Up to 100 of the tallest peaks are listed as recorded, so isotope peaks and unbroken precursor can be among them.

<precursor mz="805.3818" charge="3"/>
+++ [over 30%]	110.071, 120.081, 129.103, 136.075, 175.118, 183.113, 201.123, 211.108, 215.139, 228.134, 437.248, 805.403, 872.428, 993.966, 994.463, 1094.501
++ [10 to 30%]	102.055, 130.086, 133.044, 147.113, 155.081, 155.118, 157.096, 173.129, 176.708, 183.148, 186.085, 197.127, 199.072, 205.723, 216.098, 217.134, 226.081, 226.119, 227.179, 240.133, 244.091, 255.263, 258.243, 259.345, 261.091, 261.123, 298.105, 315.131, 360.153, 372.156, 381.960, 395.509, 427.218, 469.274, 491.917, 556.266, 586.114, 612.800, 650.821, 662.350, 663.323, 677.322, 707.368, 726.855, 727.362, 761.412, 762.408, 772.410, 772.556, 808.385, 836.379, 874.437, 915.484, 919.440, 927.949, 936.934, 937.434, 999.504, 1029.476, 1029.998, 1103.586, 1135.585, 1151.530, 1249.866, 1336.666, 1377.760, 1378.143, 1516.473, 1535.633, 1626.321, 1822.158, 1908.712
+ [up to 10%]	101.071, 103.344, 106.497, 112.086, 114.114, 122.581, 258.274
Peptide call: LNEANEQYVELEERMEYVR
ID confidence: 99%
Modifications: none
Molecular formula: C103H160N28O37S
Calculated mass: 2413.1220 Da
Error: +0.7 ppm
Matched intensity: 31%
Order not shown by the fragments: L1-N2, R14-E16, Y17-V18
Assignments: immonium Q (101.071), immonium E (102.055), immonium R-NH3 (112.086), immonium Y (136.075), y1 (175.118), b2-NH3 (211.108), b2 (228.134), y6 2+ (427.218), y3 (437.248), y8 2+ (556.266), y9 2+ (612.800), y10 2+ (677.322), y11 2+ (726.855), y11 2+ isotope (727.362), y12 2+ (808.385), y13 2+ (872.428), y14-H2O 2+ (927.949), y14 2+ (936.934), y14 2+ isotope (937.434), y15 2+ (993.966), y15 2+ isotope (994.463), y16 2+ (1029.476), y8-NH3 (1094.501)

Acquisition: Sample conditions: run type: standard. Fragmentation | HCD. Sample: chemically synthesised peptides.